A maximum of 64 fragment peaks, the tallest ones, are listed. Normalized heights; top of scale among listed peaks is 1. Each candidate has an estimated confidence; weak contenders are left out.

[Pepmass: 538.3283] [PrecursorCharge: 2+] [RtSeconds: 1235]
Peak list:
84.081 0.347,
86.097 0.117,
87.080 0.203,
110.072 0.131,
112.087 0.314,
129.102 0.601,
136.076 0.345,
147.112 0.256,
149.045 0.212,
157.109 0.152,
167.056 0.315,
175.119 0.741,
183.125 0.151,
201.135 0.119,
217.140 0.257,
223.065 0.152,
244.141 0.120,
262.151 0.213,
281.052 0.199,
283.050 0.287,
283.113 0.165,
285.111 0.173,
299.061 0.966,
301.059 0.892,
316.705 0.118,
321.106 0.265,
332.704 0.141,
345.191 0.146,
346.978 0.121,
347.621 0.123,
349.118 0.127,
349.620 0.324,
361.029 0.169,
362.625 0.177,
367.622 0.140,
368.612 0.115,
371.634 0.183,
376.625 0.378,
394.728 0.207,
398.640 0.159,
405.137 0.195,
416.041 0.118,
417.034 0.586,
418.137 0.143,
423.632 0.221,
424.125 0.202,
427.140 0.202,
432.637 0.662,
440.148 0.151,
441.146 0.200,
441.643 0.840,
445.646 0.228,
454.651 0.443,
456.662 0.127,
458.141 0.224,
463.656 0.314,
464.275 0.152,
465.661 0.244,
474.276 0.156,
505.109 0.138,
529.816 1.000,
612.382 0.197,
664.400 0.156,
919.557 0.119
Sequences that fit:
1. RVAHPVQLR (prob. 95%)
PTMs: none; Chemical formula: C47H82N18O11; Calculated mass: 1074.6410 Da; Explained intensity: 18%; Bonds covered: 4 of 8; Taxon: Mus musculus; Observed mass: 1074.642 Da
Fragment matches:
  529.816 prec-NH3 2+
  175.119 y1
  112.087 R-NH3 immonium
  394.728 b7 2+
  612.382 y5
  464.275 b4
  157.109 y1-H2O
  110.072 H immonium
  919.557 y8
  86.097 L/I immonium

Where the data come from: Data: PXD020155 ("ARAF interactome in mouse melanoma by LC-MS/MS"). The sample analysed here came from Mus musculus. Experimental condition: strain: NRAS-mutated mouse melanoma cells; material: cultured melanoma cells; medium: HAM F-12 with 10% fetal bovine serum; extract: anti-ARAF immunoprecipitation, on-bead tryptic digest. The proteins were cleaved with trypsin. The instrument was Q Exactive HF-X, and the fragmentation method was HCD.